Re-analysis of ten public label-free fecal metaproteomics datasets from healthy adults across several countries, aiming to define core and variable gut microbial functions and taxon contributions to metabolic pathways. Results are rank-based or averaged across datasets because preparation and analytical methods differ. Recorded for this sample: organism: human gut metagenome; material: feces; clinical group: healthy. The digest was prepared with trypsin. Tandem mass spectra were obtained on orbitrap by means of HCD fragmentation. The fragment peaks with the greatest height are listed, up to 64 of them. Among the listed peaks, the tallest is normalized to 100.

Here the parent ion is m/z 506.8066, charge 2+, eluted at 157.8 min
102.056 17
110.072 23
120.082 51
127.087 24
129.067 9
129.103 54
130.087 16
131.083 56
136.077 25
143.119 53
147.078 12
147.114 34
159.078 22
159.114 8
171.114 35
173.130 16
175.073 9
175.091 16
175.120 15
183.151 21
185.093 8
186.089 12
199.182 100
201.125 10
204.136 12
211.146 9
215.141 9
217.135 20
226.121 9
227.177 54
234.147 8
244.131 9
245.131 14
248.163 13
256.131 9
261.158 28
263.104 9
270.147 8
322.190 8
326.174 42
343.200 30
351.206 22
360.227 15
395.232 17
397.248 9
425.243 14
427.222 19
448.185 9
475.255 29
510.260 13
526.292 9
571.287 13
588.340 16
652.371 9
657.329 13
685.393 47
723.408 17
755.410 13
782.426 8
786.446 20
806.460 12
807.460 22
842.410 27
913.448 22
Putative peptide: LLTPIDVNK
Certainty: very strong
Modifications: none
Chemical formula: C46H81N11O14
Calculated mass: 1011.5964 Da
Mass error: +2.2 ppm
Cleavages seen: 7 of 8
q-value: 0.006
Stretches of unproven order: none
Explained peaks:
ion	m/z
y1-H2O	129.10
y1-NH3	130.09
y1	147.11
a2	199.18
b2	227.18
y2-NH3	244.13
y2	261.16
int(PID)	326.17
y6(2+)	343.20
y3	360.23
int(PIDV)	425.24
int(TPID)	427.22
y4	475.26
y5	588.34
y6	685.39
y7	786.45